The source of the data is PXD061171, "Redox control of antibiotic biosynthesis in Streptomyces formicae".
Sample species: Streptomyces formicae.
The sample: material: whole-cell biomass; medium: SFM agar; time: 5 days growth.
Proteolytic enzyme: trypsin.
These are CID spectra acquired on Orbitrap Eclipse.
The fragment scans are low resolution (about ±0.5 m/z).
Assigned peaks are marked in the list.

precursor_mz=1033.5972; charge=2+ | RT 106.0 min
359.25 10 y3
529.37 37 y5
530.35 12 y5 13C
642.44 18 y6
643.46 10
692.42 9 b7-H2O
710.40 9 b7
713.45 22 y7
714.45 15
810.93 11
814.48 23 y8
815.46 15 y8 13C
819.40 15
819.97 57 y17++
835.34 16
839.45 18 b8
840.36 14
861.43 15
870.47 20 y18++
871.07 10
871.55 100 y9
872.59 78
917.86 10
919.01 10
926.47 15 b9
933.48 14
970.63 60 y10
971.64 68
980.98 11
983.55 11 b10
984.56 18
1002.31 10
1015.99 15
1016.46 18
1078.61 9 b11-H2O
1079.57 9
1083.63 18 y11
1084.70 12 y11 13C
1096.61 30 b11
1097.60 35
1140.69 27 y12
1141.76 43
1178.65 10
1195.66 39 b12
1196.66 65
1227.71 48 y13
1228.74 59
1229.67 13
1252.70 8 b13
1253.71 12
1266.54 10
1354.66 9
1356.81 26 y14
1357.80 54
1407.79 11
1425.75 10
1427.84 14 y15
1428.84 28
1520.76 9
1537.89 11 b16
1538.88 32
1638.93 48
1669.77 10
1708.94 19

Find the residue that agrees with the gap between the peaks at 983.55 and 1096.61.
Peak-to-peak difference 113.06; matches leucine or isoleucine (L/I), residue mass 113.08.

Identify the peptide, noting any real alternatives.
* VIDTPLAESGIVGTAIGLALR | 99%

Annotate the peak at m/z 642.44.
Identity of m/z 642.44: y6 - the last 6 residues (IGLALR), charge 1+.

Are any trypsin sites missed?
No missed cleavages.

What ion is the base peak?
m/z 871.55 represents y9, namely the last 9 residues (GTAIGLALR), charge 1+.

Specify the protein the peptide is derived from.
Pyruvate dehydrogenase E1 component beta subunit (KY5_4134, A0A291QC07), residues 55 to 75; it is shared, with other genes numbering 1.